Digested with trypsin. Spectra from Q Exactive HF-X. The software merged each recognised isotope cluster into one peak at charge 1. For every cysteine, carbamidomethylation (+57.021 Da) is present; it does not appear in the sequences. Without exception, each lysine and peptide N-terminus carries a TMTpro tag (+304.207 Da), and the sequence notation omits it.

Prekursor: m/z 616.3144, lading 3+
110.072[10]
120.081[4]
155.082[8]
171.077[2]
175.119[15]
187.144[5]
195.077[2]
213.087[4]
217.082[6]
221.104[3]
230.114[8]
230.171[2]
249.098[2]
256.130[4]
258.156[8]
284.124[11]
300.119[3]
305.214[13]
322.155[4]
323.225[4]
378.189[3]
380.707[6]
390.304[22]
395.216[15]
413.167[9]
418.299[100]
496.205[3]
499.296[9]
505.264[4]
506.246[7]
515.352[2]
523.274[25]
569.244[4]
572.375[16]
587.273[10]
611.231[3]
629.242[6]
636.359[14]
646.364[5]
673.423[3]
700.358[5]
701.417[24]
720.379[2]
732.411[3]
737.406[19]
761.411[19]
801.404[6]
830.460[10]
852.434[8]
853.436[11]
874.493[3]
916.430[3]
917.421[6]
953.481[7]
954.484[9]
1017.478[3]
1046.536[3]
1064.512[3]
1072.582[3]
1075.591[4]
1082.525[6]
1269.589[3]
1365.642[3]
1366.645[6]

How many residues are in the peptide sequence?
13 residues long.

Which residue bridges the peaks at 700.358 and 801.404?
The distance between the peaks is 101.046, which fits the residue mass of threonine (T), 101.048.

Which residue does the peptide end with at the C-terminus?
Arginine, symbol R.

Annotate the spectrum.
175.119 y1+; 322.155 y2+; 230.114 y3++; 587.273 y4+; 700.358 y5+; 801.404 y6+; 916.430 y7+; 1017.478 y8+; 418.299 b1+; 515.352 b2+; 572.375 b3+; 701.417 b4+; 830.460 b5+; 1046.536 b7+; 258.156 y2-CH4SO+; 395.216 y3-CH4SO+; 523.274 y4-CH4SO+; 636.359 y5-CH4SO+; 737.406 y6-CH4SO+; 852.434 y7-CH4SO+; 953.481 y8-CH4SO+; 1082.525 y9-CH4SO+; 1365.642 y12-CH4SO+; 390.304 a1+; 673.423 a4+; 155.082 int(PG); 217.082 int(TD); 284.124 int(PGE); 413.167 int(PGEE); 629.242 int(PGEETD); 110.072 imm(H); 305.214 tag ion

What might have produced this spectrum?
IPGEETDTIQHM[Oxidation]R (high)

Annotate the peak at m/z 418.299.
You are looking at b1+ at m/z 418.299, which corresponds to the first residue (I), charge 1+.

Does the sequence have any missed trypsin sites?
There are none.